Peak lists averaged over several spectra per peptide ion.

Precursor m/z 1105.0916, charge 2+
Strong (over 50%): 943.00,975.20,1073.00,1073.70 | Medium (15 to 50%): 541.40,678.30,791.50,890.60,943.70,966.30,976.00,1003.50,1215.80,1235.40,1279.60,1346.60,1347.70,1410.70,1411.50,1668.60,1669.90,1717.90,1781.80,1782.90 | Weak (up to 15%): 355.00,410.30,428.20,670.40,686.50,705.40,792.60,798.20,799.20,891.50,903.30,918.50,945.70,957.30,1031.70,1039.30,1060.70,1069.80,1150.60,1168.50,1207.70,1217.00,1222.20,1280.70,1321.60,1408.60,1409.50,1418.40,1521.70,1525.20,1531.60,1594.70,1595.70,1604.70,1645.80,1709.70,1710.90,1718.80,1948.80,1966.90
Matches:
#1 FLPAADALMEM[Oxidation]IVLHLPSPK, near certain
Modifications: oxidation on M11
Protein match: Elongation factor 2 (eft201, O14460)
Organism: Schizosaccharomyces pombe
Residues the ladder does not order: P3-A5, A7-L8, P17-K20
Peak annotations: y4 at 428.20 | y5 at 541.40 | y6 at 678.30 | y7 at 791.50 | y7 M+1 at 792.60 | y14++ at 798.20 | y8 at 890.60 | y8 M+1 at 891.50 | y18++ at 975.20 | y9 at 1003.50 | y19++ at 1031.70 | y10 at 1150.60 | y11 at 1279.60 | y11 M+1 at 1280.70 | y12 at 1410.70 | y12 M+1 at 1411.50 | b14 at 1531.60 | y14 at 1594.70 | y14 M+1 at 1595.70 | y15 at 1709.70 | b16 at 1781.80 | b16 M+1 at 1782.90 | y18 at 1948.80

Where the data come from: Taxon: Schizosaccharomyces pombe. The data were collected using CID fragmentation. Fragment m/z values are accurate only to about 0.5.